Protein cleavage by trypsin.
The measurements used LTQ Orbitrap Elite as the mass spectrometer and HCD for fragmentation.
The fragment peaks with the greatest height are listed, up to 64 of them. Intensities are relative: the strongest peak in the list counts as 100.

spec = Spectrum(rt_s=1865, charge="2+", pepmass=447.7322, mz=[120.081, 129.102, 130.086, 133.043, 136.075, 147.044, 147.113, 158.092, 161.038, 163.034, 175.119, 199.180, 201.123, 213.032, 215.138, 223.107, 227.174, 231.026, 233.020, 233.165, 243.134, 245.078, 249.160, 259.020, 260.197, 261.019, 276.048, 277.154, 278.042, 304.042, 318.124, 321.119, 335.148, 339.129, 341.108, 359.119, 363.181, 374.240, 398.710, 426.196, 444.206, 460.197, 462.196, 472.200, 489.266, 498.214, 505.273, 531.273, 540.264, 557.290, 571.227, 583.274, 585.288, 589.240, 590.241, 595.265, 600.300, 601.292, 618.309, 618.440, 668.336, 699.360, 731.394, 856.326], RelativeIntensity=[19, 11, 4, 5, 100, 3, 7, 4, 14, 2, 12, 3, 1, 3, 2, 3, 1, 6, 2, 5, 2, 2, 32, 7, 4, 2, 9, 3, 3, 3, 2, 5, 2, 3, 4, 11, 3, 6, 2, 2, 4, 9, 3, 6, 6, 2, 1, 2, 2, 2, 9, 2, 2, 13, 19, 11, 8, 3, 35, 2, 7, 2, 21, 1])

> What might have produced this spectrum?
YLEDNIK - almost certain

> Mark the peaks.
mz,ion
136.08,Imm-Y
618.31,y5
249.16,a2
731.39,y6
359.12,EDN internal
129.10,y1-H2O
600.30,y5-H2O
147.11,y1
489.27,y4
374.24,y3
260.20,y2
130.09,y1-NH3
341.11,EDN-H2O internal
277.15,b2
243.13,LE internal
215.14,LE-CO internal
245.08,ED internal

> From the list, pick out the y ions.
y1, y2, y3, y4, y5 and y6.

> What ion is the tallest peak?
The ion Imm-Y gives the peak at m/z 136.075; it corresponds to the immonium ion of tyrosine.

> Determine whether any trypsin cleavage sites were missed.
None were missed.